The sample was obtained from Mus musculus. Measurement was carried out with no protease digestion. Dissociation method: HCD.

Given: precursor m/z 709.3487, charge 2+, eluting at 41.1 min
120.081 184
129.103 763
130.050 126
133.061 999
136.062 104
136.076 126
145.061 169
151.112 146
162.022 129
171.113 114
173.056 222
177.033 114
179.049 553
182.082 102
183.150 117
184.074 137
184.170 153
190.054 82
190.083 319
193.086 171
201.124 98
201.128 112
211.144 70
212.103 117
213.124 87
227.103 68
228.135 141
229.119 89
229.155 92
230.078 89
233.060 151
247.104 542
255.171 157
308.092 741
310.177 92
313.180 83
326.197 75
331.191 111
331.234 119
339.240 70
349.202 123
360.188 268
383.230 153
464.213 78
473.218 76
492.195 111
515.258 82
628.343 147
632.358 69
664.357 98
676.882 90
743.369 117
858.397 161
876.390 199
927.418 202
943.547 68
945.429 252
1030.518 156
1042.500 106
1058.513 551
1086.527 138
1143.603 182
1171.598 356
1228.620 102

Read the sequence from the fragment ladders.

The precursor has m/z 709.3487 and charge 2+, which gives a neutral mass of 1416.683 Da.

Beginning at water plus a proton (19.018), read the y ions from the C-terminus:
y1 133.061: +114.043 = N
y2 190.083: +57.022 = G
y3 247.104: +57.021 = G
y4 360.188: +113.084 = L/I
Between the last y ion and the whole peptide (MH+): 1057.50 = an unresolved gap

b ladder, read from the N-terminal end, beginning with a proton (1.007):
b(n) 515.258: +514.251 = an unresolved gap
b(n) 628.343: +113.085 = L/I
b(n) 743.369: +115.026 = D
b(n) 858.397: +115.028 = D
b(n) 945.429: +87.032 = S
b(n) 1058.513: +113.084 = L/I
b(n) 1171.598: +113.085 = L/I
b(n) 1228.620: +57.022 = G
Spacing between the final b ion and MH+ minus water: 171.06 = maybe G + N; order not shown

What the steps support is {514.251}LDDSLLGGN; they leave the rest open. Read L as L or I.

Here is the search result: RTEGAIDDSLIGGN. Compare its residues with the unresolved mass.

Gap 514.251 -> RTEGA (514.250)
Calculated mass 1416.684 Da; observed 1416.683 Da.

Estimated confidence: 0.99
Fragment assignments:
| m/z | ion |
|---|---|
| 133.061 | y1 |
| 1058.513 | b10 |
| 247.104 | y3 |
| 1171.598 | b11 |
| 190.083 | y2 |
| 360.188 | y4 |
| 945.429 | b9 |
| 173.056 | y2-NH3 |
| 927.418 | b9-H2O |
| 1143.603 | a11 |
| 858.397 | b8 |
| 1030.518 | a10 |
| 628.343 | b6 |
| 228.135 | int. IGG |
| 743.369 | b7 |
| 1228.620 | b12 |
| 230.078 | y3-NH3 |
| 515.258 | b5 |
| 464.213 | b9-H2O 2+ |
| 473.218 | b9 2+ |